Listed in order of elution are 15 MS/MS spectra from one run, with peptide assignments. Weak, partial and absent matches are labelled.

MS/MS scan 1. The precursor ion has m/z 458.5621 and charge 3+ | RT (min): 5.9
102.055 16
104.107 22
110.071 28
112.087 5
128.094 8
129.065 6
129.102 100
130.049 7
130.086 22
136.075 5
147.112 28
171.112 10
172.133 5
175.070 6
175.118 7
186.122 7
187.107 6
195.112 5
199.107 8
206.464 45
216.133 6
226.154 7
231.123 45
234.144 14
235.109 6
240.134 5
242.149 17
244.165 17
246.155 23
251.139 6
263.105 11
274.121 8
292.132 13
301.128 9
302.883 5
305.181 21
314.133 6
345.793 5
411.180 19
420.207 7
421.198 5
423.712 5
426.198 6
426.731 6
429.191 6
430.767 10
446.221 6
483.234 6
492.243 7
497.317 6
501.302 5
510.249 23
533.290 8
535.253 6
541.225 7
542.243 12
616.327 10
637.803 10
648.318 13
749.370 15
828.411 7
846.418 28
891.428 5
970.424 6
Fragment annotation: [(110.071, "immonium H"), (129.102, "y1-H2O"), (130.086, "y1-NH3"), (147.112, "y1"), (216.133, "y2-H2O"), (234.144, "y2"), (235.109, "a2"), (263.105, "b2"), (305.181, "y3"), (314.133, "PTD internal"), (420.207, "y4"), (421.198, "b7²⁺"), (423.712, "y8²⁺"), (429.191, "M[Dioxidation]KH internal"), (483.234, "y9-H2O²⁺"), (492.243, "y9²⁺"), (510.249, "b4-H2O"), (533.290, "y5"), (535.253, "b9²⁺"), (542.243, "PTDLD internal"), (637.803, "y11²⁺"), (648.318, "y6"), (749.370, "y7"), (828.411, "y8-H2O"), (846.418, "y8")]
Proposed peptide: VM[Dioxidation]KHPTDLDASK, 0.90
Theoretical neutral mass: 1372.6657 Da
Cleavages seen: 11 of 11

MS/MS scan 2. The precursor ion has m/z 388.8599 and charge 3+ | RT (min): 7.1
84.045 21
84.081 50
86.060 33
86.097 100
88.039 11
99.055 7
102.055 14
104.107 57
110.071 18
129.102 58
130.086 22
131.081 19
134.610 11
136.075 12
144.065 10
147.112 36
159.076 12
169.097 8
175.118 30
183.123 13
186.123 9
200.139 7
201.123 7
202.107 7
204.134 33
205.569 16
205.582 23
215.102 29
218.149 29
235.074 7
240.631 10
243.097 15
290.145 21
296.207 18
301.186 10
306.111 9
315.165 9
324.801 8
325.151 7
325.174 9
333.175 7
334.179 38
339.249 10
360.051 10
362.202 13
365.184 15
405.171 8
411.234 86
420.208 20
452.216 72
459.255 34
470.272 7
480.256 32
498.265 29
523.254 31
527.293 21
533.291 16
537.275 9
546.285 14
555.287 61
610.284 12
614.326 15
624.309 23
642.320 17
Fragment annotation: [(84.081, "immonium K-NH3"), (86.097, "immonium L/I"), (88.039, "immonium D"), (129.102, "y1-H2O"), (130.086, "y1-NH3"), (131.081, "SA-CO internal"), (147.112, "y1"), (159.076, "SA internal"), (183.123, "b1"), (200.139, "y2-H2O"), (201.123, "y2-NH3"), (218.149, "y2"), (235.074, "SM[Oxidation] internal"), (240.631, "b4-H2O²⁺"), (296.207, "b2"), (301.186, "y3-CH4SO"), (306.111, "ASM[Oxidation] internal"), (325.151, "y7-H2O²⁺"), (365.184, "y3"), (411.234, "b3"), (452.216, "y4"), (459.255, "y5-CH4SO"), (470.272, "a4"), (480.256, "b4-H2O"), (498.265, "b4"), (523.254, "y5"), (527.293, "a5"), (537.275, "b5-H2O"), (546.285, "y6-CH4SO"), (555.287, "b5"), (610.284, "y6"), (614.326, "a6"), (624.309, "b6-H2O"), (642.320, "b6")]
Proposed peptide: [Delta:H(2)C(2)]-RLDSGSASM[Oxidation]AK, 0.85; other, 0.15
Theoretical neutral mass: 1163.5605 Da
Cleavages seen: 10 of 10

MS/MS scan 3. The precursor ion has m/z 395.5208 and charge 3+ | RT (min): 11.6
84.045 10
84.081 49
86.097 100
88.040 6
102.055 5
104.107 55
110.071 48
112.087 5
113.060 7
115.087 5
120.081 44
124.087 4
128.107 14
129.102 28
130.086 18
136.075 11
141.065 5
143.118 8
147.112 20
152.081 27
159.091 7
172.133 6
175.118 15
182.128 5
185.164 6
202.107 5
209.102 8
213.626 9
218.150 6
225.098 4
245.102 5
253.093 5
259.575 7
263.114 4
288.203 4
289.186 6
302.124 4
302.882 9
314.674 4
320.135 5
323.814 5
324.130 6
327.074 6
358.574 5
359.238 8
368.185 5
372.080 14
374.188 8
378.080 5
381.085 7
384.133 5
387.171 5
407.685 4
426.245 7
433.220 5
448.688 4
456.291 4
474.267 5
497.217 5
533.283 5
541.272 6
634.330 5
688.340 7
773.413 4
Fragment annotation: [(84.081, "immonium K-NH3"), (86.097, "immonium L/I"), (88.040, "immonium D"), (110.071, "immonium H"), (120.081, "immonium F"), (129.102, "y1-H2O"), (130.086, "y1-NH3"), (147.112, "y1"), (152.081, "a1"), (209.102, "HA internal"), (213.626, "y4²⁺"), (218.150, "y2"), (225.098, "DH-CO internal"), (253.093, "DH internal"), (263.114, "b2-CH4SO"), (289.186, "y3"), (320.135, "b3-CH4SO"), (324.130, "DHA internal"), (374.188, "precursor-CH4SO³⁺"), (384.133, "b3"), (426.245, "y4"), (433.220, "b4-CH4SO"), (448.688, "b7²⁺"), (497.217, "b4"), (541.272, "y5"), (688.340, "y6")]
Proposed peptide: [Acetyl]-HM[Oxidation]GLFDHAAK, 0.85; other, 0.15
Theoretical neutral mass: 1183.5444 Da
Cleavages seen: 7 of 9

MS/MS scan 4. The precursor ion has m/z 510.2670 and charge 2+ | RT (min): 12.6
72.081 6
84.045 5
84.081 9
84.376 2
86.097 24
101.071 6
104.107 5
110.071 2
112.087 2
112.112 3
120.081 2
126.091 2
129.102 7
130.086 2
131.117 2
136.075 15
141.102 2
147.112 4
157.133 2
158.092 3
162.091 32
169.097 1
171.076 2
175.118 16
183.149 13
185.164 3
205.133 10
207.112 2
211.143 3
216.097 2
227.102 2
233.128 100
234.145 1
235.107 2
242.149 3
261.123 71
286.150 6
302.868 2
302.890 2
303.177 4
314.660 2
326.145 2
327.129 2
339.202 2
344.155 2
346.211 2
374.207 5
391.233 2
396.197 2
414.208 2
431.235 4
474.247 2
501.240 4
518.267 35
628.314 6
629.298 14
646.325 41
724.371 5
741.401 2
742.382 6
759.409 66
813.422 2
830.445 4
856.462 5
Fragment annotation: [(84.045, "immonium Q-NH3"), (86.097, "immonium L/I"), (101.071, "immonium Q"), (112.087, "immonium R-NH3"), (136.075, "immonium Y"), (158.092, "y1-NH3"), (162.091, "a1"), (175.118, "y1"), (216.097, "QS internal"), (233.128, "a2"), (242.149, "LQ internal"), (261.123, "b2"), (286.150, "y2-NH3"), (303.177, "y2"), (314.660, "y5-H2O²⁺"), (326.145, "QSQ-H2O internal"), (344.155, "QSQ internal"), (346.211, "a3"), (374.207, "b3"), (414.208, "y3-NH3"), (431.235, "y3"), (501.240, "y4-NH3"), (518.267, "y4"), (628.314, "y5-H2O"), (629.298, "y5-NH3"), (646.325, "y5"), (741.401, "y6-H2O"), (742.382, "y6-NH3"), (759.409, "y6"), (813.422, "y7-NH3"), (830.445, "y7")]
Proposed peptide: [Delta:H(2)C(2)]-YALQSQQR, 0.85; other, 0.15
Theoretical neutral mass: 1018.5196 Da
Cleavages seen: 7 of 7

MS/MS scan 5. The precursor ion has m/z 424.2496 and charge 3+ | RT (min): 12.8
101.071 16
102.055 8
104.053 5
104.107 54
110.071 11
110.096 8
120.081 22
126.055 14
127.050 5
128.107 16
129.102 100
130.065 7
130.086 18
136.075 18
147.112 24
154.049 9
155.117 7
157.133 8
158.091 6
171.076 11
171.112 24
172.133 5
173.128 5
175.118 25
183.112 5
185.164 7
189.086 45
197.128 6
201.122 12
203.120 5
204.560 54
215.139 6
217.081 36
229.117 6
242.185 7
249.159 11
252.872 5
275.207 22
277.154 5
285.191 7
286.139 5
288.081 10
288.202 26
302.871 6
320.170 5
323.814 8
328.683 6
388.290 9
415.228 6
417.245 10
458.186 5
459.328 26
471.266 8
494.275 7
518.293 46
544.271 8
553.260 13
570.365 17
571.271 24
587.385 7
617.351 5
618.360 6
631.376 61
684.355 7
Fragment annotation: [(101.071, "immonium Q"), (128.107, "a1"), (129.102, "y1-H2O"), (130.086, "y1-NH3"), (147.112, "y1"), (171.112, "b3²⁺"), (275.207, "y2"), (286.139, "b5²⁺"), (288.081, "GDD internal"), (388.290, "y3"), (459.328, "y4"), (494.275, "y9²⁺"), (553.260, "b5-H2O"), (570.365, "y5-NH3"), (571.271, "b5"), (587.385, "y5"), (684.355, "b6")]
Proposed peptide: [Acetyl]-LKGDDLQAIKK, 0.90
Theoretical neutral mass: 1269.7293 Da
Cleavages seen: 8 of 10

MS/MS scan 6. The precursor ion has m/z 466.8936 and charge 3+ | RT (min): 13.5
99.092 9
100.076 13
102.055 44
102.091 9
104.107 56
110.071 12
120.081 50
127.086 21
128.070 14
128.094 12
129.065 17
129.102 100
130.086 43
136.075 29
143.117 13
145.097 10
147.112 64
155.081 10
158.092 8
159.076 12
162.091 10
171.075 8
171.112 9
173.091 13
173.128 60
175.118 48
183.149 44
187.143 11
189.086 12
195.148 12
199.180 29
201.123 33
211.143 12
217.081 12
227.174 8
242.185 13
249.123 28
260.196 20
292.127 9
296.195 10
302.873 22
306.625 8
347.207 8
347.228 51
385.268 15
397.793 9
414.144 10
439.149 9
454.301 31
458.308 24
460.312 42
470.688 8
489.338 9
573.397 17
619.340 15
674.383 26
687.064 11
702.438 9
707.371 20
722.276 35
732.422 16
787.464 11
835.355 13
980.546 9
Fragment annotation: [(102.055, "immonium E"), (129.102, "b2²⁺"), (130.086, "y1-NH3"), (147.112, "y1"), (242.185, "y2-H2O"), (260.196, "y2"), (347.228, "y3"), (439.149, "b3"), (460.312, "y4"), (573.397, "y5"), (702.438, "y6")]
Proposed peptide: KKEEEELISLK and an iron(III) ion in place of three protons (+52.911 Da), position not fixed by the fragments, 0.90

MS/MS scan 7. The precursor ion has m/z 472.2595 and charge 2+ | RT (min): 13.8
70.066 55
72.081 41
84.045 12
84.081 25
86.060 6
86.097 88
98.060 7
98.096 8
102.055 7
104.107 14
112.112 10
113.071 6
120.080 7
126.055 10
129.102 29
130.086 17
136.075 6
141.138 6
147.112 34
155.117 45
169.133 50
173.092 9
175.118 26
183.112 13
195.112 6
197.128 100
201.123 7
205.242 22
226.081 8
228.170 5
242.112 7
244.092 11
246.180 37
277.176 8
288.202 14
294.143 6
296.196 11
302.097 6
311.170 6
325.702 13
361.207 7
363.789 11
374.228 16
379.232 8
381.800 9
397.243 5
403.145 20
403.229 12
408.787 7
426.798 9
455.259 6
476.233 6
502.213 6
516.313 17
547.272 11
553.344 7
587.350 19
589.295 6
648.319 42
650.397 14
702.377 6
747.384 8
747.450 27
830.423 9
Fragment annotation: [(72.081, "immonium V"), (84.081, "immonium K-NH3"), (86.097, "immonium L/I"), (112.112, "a1"), (129.102, "y1-H2O"), (130.086, "y1-NH3"), (147.112, "y1"), (169.133, "a2"), (173.092, "TA internal"), (183.112, "VT-H2O internal"), (197.128, "b2"), (201.123, "VT internal"), (228.170, "y2-H2O"), (246.180, "y2"), (296.196, "b3"), (302.097, "ADD internal"), (361.207, "y3"), (379.232, "b4-H2O"), (397.243, "b4"), (403.145, "TADD internal"), (476.233, "y4"), (547.272, "y5"), (648.319, "y6"), (747.384, "y7")]
Proposed peptide: [Delta:H(2)C(2)]-LGVTADDVK, 0.75; other, 0.25

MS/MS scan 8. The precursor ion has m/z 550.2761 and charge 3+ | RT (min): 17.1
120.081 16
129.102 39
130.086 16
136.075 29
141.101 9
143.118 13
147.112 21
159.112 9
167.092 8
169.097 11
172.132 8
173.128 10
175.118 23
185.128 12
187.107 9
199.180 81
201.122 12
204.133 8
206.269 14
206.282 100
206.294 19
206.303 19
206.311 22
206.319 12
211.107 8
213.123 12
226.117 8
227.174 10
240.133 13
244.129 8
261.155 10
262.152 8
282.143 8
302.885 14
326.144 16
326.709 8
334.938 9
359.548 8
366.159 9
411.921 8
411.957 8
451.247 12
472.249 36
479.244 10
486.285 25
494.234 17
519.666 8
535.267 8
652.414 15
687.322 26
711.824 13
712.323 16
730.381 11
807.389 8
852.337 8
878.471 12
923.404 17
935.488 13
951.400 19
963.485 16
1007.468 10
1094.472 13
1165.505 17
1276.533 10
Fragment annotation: [(129.102, "y1-H2O"), (130.086, "y1-NH3"), (147.112, "y1"), (199.180, "a2"), (227.174, "b2"), (244.129, "y2-NH3"), (261.155, "y2"), (326.144, "PNN internal"), (472.249, "y4"), (711.824, "y14²⁺"), (712.323, "y14²⁺ isotope"), (807.389, "b8"), (1007.468, "b10"), (1094.472, "y10"), (1165.505, "y11")]
Proposed peptide: LIASVADDEAAVPNNK with a sodium ion in place of a proton (+21.982 Da); the site is not settled, 0.90

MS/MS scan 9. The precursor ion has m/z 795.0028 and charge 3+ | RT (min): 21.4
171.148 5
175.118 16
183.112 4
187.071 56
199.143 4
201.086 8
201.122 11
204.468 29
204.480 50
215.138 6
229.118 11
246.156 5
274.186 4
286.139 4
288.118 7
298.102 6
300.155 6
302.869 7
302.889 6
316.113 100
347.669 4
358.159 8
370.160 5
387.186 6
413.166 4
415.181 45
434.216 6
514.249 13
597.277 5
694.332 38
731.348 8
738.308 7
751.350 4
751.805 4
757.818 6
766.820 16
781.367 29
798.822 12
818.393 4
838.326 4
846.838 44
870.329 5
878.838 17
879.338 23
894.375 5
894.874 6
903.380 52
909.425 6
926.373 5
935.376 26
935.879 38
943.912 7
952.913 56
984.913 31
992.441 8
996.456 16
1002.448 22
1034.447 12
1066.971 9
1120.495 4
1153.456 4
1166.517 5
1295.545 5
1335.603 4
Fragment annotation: [(171.148, "VV-CO internal"), (175.118, "y1"), (187.071, "b2"), (199.143, "VV internal"), (201.086, "AE internal"), (201.122, "EV-CO internal"), (229.118, "EV internal"), (274.186, "y2"), (288.118, "a3"), (298.102, "b3-H2O"), (300.155, "AEV internal"), (316.113, "b3"), (347.669, "y5²⁺"), (387.186, "a4"), (415.181, "b4"), (434.216, "y3"), (514.249, "b5"), (597.277, "y4"), (694.332, "y5"), (766.820, "y14-CH4SO²⁺"), (781.367, "y6"), (798.822, "y14²⁺"), (846.838, "y15-CH4SO²⁺"), (870.329, "y15-NH3²⁺"), (878.838, "y15²⁺"), (879.338, "y15²⁺ isotope"), (903.380, "y16-CH4SO²⁺"), (909.425, "y7"), (926.373, "y16-H2O²⁺"), (935.376, "y16²⁺"), (935.879, "y16²⁺ isotope"), (952.913, "y17-CH4SO²⁺"), (984.913, "y17²⁺"), (996.456, "y8"), (1002.448, "b10"), (1034.447, "y18²⁺"), (1166.517, "y10-CH4SO")]
Proposed peptide: DAEVVLC[Carbamidomethyl]GGTESM[Oxidation]SQSPYC[Carbamidomethyl]VR plus a sodium ion in place of a proton (+21.982 Da), site not determined, 0.90

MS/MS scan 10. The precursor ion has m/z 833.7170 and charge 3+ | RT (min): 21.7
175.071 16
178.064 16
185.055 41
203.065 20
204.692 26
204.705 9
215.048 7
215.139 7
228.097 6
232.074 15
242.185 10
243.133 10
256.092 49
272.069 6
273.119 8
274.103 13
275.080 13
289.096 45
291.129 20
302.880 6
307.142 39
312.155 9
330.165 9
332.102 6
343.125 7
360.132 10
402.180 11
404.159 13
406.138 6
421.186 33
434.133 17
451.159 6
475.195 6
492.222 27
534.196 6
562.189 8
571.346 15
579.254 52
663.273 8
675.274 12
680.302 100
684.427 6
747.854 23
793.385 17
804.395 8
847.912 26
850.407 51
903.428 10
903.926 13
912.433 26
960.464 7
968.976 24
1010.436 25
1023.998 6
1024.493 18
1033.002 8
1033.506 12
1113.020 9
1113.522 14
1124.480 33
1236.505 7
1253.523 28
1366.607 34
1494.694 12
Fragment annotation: nothing assigned
Proposed peptide: not identified

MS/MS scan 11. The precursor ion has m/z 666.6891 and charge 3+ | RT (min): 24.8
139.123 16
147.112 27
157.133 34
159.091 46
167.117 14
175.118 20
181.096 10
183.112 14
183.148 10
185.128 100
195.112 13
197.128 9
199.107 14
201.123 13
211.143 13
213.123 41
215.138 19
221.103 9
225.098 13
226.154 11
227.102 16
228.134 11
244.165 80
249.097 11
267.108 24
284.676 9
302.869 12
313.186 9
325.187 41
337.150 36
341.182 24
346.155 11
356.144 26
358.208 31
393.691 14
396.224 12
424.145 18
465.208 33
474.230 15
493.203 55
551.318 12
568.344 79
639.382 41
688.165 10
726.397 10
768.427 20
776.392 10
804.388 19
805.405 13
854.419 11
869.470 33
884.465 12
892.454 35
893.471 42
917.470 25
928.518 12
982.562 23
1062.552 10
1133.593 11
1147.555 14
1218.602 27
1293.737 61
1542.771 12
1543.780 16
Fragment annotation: [(147.112, "y1"), (181.096, "PT-H2O internal"), (183.148, "PL-CO internal"), (185.128, "a2"), (195.112, "b2-H2O"), (197.128, "TL-H2O internal"), (199.107, "PT internal"), (211.143, "PL internal"), (213.123, "b2"), (215.138, "TL internal"), (226.154, "y2-H2O"), (227.102, "PE internal"), (228.134, "LN internal"), (244.165, "y2"), (249.097, "EH-H2O internal"), (267.108, "EH internal"), (284.676, "y5²⁺"), (325.187, "PLN internal"), (341.182, "y3-NH3"), (356.144, "PEE internal"), (358.208, "y3"), (396.224, "APLN internal"), (465.208, "EHPT internal"), (493.203, "PEEH internal"), (551.318, "y5-NH3"), (568.344, "y5"), (639.382, "y6"), (768.427, "y7"), (869.470, "y8"), (884.465, "y16-H2O²⁺"), (893.471, "y16²⁺"), (917.470, "b17-H2O²⁺"), (982.562, "y9"), (1293.737, "y12")]
Proposed peptide: [Acetyl]-VAPEEHPTLLTEAPLNPK, 0.85; other, 0.15
Theoretical neutral mass: 1997.0470 Da
Cleavages seen: 10 of 17

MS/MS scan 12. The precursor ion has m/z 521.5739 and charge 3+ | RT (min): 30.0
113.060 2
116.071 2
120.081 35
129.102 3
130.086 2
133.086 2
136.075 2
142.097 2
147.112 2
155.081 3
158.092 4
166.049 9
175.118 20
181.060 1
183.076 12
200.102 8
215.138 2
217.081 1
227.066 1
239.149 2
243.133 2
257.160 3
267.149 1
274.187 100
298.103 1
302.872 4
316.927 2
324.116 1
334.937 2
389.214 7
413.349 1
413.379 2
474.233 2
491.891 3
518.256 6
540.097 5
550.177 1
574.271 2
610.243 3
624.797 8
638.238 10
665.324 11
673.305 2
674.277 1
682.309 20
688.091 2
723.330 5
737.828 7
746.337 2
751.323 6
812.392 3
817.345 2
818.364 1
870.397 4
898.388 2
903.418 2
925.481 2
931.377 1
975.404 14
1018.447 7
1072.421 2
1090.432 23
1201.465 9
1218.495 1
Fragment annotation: [(120.081, "immonium F"), (158.092, "y1-NH3"), (175.118, "y1"), (183.076, "b2-NH3"), (200.102, "b2"), (217.081, "DT internal"), (257.160, "y2-NH3"), (274.187, "y2"), (298.103, "b3-NH3"), (324.116, "TAE[Cation:Na] internal"), (389.214, "y3"), (518.256, "y4"), (574.271, "y9²⁺"), (610.243, "a6"), (624.797, "y10²⁺"), (638.238, "b6"), (665.324, "y5"), (673.305, "y11-H2O²⁺"), (682.309, "y11²⁺"), (723.330, "a7"), (737.828, "y12-NH3²⁺"), (746.337, "y12²⁺"), (751.323, "b7"), (812.392, "y6"), (870.397, "a8"), (898.388, "b8"), (925.481, "y7")]
Proposed peptide: AQDTAELFFEDVR plus a sodium ion in place of a proton (+21.982 Da), site not determined, 0.90

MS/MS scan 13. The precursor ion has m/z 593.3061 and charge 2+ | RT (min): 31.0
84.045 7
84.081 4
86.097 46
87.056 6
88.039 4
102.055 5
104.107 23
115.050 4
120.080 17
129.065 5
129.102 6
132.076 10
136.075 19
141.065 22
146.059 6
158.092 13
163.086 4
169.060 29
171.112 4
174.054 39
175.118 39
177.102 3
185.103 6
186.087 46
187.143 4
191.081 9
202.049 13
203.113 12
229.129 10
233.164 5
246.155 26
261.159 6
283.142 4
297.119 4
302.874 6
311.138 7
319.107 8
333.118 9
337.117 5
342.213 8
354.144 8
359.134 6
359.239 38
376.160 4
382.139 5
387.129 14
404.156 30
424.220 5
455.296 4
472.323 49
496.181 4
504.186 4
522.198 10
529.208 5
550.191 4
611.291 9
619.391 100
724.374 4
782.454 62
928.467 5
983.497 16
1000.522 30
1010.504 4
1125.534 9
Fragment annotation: [(86.097, "immonium L/I"), (87.056, "immonium N"), (120.080, "immonium F"), (136.075, "immonium Y"), (158.092, "a2"), (169.060, "b2-NH3"), (175.118, "y1"), (186.087, "b2"), (229.129, "y2-NH3"), (233.164, "FL-CO internal"), (246.155, "y2"), (261.159, "FL internal"), (283.142, "YF-CO internal"), (311.138, "YF internal"), (333.118, "NW[Dioxidation] internal"), (342.213, "y3-NH3"), (354.144, "W[Dioxidation]Y-CO internal"), (359.239, "y3"), (376.160, "a3"), (382.139, "W[Dioxidation]Y internal"), (387.129, "b3-NH3"), (404.156, "b3"), (424.220, "YFL internal"), (455.296, "y4-NH3"), (472.323, "y4"), (496.181, "NW[Dioxidation]Y internal"), (529.208, "W[Dioxidation]YF internal"), (550.191, "b4-NH3"), (619.391, "y5"), (782.454, "y6"), (983.497, "y7-NH3"), (1000.522, "y7")]
Proposed peptide: ANW[Dioxidation]YFLLAR, 0.90
Theoretical neutral mass: 1184.5978 Da
Cleavages seen: 7 of 8

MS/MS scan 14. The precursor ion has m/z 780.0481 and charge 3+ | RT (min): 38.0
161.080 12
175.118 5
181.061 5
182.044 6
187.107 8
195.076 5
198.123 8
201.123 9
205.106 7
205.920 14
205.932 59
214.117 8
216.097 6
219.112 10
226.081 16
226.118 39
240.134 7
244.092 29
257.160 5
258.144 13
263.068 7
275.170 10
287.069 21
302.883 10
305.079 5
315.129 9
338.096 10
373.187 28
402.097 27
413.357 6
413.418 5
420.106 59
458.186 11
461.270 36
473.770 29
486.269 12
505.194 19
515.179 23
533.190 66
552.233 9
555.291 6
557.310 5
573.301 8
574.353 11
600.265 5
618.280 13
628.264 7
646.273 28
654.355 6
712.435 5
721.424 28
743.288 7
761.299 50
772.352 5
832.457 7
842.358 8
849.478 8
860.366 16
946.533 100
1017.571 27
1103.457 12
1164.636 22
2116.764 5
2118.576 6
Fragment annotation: [(187.107, "SV internal"), (198.123, "PQ-CO internal"), (201.123, "LS internal"), (214.117, "VN internal"), (216.097, "NE-CO internal"), (219.112, "AF internal"), (226.081, "NE-H2O internal"), (226.118, "PQ internal"), (244.092, "NE internal"), (257.160, "y2-H2O"), (258.144, "y2-NH3"), (263.068, "M[Oxidation]D internal"), (275.170, "y2"), (287.069, "b2-H2O"), (305.079, "b2"), (315.129, "NEA internal"), (373.187, "PQF internal"), (402.097, "b3-H2O"), (420.106, "b3"), (458.186, "DVNE internal"), (461.270, "y4"), (473.770, "y8²⁺"), (486.269, "PQFL internal"), (505.194, "a4"), (515.179, "b4-H2O"), (533.190, "b4"), (573.301, "PQFLS internal"), (574.353, "y5"), (618.280, "a5"), (628.264, "b5-H2O"), (646.273, "b5"), (721.424, "y6"), (743.288, "b6-H2O"), (761.299, "b6"), (832.457, "y7-NH3"), (842.358, "b7-H2O"), (849.478, "y7"), (860.366, "b7"), (946.533, "y8"), (1017.571, "y9"), (1103.457, "b9"), (1164.636, "y10")]
Proposed peptide: [Acetyl]-DM[Oxidation]DLIDVNEAFAPQFLSVQK, 0.85; other, 0.15
Theoretical neutral mass: 2337.1199 Da
Cleavages seen: 15 of 19

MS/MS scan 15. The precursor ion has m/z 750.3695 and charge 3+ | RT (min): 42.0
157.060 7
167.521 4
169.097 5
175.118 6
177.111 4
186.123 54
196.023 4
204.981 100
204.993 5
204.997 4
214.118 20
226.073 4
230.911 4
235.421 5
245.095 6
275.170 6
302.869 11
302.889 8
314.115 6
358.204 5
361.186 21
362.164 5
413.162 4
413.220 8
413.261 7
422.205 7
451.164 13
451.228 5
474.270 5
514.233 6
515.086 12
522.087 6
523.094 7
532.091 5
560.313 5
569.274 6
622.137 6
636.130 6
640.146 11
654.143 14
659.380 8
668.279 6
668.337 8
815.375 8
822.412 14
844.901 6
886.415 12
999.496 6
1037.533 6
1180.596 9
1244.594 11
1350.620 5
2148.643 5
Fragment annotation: [(186.123, "a2"), (214.118, "b2"), (275.170, "y3"), (361.186, "b3"), (474.270, "b4"), (815.375, "y7"), (844.901, "y16²⁺"), (886.415, "y8"), (999.496, "y9"), (1244.594, "y12")]
Proposed peptide: NVFLSPM[Oxidation]SISSALAMVFM[Dioxidation]GAK, 0.20; NVFLSPM[Oxidation]SISSALAM[Dioxidation]VFMGAK, 0.15; other, 0.65
Too few site-determining ions to place the modification firmly.

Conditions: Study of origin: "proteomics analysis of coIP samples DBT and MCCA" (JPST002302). Sample organism: Mus musculus. Experimental condition: treatment: anti-MCCA antibody pull-down. Cleavage enzyme: trypsin. Acquired on Q Exactive with HCD.